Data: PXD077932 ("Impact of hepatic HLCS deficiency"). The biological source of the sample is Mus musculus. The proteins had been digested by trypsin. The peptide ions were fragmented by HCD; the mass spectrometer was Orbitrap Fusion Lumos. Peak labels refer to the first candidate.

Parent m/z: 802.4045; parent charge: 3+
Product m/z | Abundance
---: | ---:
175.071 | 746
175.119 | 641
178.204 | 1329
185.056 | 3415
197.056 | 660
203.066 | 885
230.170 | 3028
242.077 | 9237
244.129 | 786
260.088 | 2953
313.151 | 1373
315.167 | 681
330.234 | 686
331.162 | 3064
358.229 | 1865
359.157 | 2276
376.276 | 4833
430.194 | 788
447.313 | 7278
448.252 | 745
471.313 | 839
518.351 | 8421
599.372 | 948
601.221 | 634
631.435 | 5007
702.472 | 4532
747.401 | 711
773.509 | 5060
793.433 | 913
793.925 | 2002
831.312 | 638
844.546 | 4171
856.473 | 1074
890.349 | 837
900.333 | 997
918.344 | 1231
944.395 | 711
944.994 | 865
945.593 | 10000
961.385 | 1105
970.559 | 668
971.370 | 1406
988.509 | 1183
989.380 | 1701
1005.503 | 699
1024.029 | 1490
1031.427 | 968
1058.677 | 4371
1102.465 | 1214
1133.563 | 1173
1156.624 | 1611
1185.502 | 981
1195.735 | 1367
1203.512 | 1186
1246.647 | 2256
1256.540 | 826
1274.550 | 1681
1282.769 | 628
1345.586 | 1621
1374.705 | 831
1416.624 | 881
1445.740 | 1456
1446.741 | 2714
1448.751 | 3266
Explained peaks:
  376.28 y1
  447.31 y2
  518.35 y3
  631.44 y4
  702.47 y5
  773.51 y6
  844.55 y7
  945.59 y8
  1058.68 y9
  1195.74 y10
  1282.77 y11
  944.99 y17^2
  988.51 y18^2
  1024.03 y19^2
  203.07 b2
  260.09 b3
  359.16 b4
  430.19 b5
  185.06 b2-18
  242.08 b3-18
  175.07 a2
  331.16 a4
  244.13 internal-SGV
  315.17 internal-SGVA
  230.17 whole tag
Possible peptides:
* DSGVASTEDSSSSHITAAALAAK(+229.16): 99%
Chemical formula: C96[13C]4H166N27[15N]O40
Calculated mass: 2404.1921 Da
Precursor error: -0.2 ppm
Matched intensity: 65%
Backbone bonds with an ion: 16 of 22
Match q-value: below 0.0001
Protein match: Gephyrin (Gphn, Q8BUV3)
Taxon: Mus musculus
Residues the ladder does not order: D1-S2, T7-S12